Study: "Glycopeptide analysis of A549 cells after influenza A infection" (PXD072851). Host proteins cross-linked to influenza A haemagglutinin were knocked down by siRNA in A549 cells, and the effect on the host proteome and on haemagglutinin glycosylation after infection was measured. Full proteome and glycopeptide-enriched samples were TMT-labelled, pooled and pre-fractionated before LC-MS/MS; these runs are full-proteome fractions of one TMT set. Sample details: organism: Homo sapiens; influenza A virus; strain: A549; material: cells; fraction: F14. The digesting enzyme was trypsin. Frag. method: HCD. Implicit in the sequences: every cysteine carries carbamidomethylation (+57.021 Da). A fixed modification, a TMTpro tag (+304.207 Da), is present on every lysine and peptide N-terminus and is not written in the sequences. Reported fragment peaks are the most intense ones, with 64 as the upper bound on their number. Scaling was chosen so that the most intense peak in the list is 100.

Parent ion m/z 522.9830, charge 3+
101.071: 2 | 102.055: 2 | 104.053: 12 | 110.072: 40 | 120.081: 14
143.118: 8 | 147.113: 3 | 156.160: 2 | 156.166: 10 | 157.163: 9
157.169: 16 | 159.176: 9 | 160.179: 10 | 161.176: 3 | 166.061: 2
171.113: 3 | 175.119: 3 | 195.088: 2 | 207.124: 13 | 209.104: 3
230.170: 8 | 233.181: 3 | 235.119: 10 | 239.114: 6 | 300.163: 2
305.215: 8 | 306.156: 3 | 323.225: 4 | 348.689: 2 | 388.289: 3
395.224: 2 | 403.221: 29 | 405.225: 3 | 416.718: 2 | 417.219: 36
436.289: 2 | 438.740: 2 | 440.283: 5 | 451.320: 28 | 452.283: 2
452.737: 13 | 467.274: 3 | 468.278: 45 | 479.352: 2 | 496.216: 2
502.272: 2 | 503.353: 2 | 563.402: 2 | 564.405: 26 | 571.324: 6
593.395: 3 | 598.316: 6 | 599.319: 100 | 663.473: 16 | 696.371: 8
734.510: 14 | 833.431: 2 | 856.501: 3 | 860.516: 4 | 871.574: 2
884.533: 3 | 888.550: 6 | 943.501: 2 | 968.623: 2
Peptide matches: {"YMPHAVLK": "99%"}
Modified residues: only the fixed ones
Elemental formula: C61[13C]14H121N13[15N]4O16S
Theoretical neutral mass: 1565.9249 Da
Mass error: +1.4 ppm
Share of listed intensity explained: 68%
Bond coverage: 7 of 7
Protein match: Pre-mRNA-processing-splicing factor 8 (PRPF8, Q6P2Q9)
Species: Homo sapiens
Observed mass: 1565.927 Da
Order not fixed by the main ion series: none
Identified fragments: b2 599.319 | b1 468.278 | Imm-H 110.072 | b4^2 417.219 | y1 451.320 | y2 564.405 | y3 663.473 | y4 734.510 | b5^2 452.737 | internal PH-CO 207.124 | Imm-M 104.053 | internal PH 235.119 | whole tag 305.215 | b3 696.371 | internal AV-CO 143.118 | a2 571.324 | a1 440.283 | internal AV 171.113 | internal HA 209.104 | internal PHA 306.156 | internal PHAV 405.225 | b4 833.431 | b6^2 502.272 | y5 871.574 | y5^2 436.289 | y6 968.623